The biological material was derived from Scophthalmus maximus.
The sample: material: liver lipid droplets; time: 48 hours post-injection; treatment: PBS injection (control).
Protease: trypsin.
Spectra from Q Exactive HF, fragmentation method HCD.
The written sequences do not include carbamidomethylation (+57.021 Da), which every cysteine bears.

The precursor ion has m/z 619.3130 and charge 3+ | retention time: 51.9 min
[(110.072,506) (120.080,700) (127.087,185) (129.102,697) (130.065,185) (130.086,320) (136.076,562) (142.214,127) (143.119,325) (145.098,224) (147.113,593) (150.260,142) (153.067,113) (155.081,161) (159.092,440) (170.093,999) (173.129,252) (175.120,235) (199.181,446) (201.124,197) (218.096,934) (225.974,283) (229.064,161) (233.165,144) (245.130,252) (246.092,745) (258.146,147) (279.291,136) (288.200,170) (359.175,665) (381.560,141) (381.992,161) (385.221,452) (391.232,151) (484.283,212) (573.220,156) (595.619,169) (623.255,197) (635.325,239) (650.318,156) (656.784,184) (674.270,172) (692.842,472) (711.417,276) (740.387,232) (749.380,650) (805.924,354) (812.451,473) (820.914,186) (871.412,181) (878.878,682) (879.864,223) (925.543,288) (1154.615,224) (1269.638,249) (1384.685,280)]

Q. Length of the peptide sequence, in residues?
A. 17 residues in total.

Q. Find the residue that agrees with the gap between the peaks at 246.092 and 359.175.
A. With a residue mass of 113.084, leucine or isoleucine (L/I) matches the gap of 113.083.

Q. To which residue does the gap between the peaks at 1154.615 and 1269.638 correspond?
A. Observed 115.023, residue mass 115.027, matched to aspartate (D).

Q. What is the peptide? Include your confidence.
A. NMILDDGGDLTNLVHTK - confident

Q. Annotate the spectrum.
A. 110.072 (immonium H), 129.102 (y1-H2O+), 130.086 (y1-NH3+), 147.113 (y1+), 218.096 (a2+), 229.064 (b2-NH3+), 245.130 (internal-MI), 246.092 (b2+), 359.175 (b3+), 385.221 (y3+), 484.283 (y4+), 635.325 (y12++), 692.842 (y13++), 711.417 (y6+), 740.387 (y14-H2O++), 749.380 (y14++), 805.924 (y15++), 812.451 (y7+), 925.543 (y8+), 1154.615 (y11+), 1269.638 (y12+), 1384.685 (y13+)